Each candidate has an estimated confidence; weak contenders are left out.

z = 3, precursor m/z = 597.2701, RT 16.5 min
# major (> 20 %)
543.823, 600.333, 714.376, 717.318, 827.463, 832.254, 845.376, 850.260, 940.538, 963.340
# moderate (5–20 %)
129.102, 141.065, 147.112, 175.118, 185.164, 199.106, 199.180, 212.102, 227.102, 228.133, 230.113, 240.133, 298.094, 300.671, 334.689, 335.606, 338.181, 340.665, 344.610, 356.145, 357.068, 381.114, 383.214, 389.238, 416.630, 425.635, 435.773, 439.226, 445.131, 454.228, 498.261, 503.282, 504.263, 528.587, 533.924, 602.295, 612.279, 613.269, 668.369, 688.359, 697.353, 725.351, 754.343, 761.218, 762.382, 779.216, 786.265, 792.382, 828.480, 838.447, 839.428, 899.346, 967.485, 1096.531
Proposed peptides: {"C(cam)HM(ox)SC(cam)SALLNPNLEK": 0.99}
Calculated mass: 1788.7957 Da
Explained intensity: 49%
Bond coverage: 10 of 14
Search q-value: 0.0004
Protein match: Lysozyme-like protein 4 (LYZL4, Q96KX0)
Protein positions: 92-106
Organism: Homo sapiens
Fragment assignments:
147.112 → y1
389.238 → y3
503.282 → y4
600.333 → y5
300.671 → y5^2
714.376 → y6
827.463 → y7
940.538 → y8
298.094 → b2
445.131 → b3
779.216 → b6
850.260 → b7
425.635 → b7^2
963.340 → b8
129.102 → y1-H2O
697.353 → y6-NH3
761.218 → b6-H2O
381.114 → b6-H2O^2
786.265 → b7-CH4SO
832.254 → b7-H2O
416.630 → b7-H2O^2
899.346 → b8-CH4SO
212.102 → internal NP
228.133 → internal LN
439.226 → internal LNPN
454.228 → internal PNLE

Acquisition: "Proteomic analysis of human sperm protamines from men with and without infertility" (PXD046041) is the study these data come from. Sample organism: Homo sapiens. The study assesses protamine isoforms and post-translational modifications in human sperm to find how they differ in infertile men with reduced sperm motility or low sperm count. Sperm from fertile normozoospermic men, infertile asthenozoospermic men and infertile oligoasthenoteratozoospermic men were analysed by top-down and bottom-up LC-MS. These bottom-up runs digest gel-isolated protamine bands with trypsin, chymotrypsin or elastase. Conditions of this sample: material: sperm; extract: acid-extracted protamines, gel bands of protamine 1 and 2. Proteins were subjected to digestion with trypsin. The data come from Orbitrap Fusion Lumos.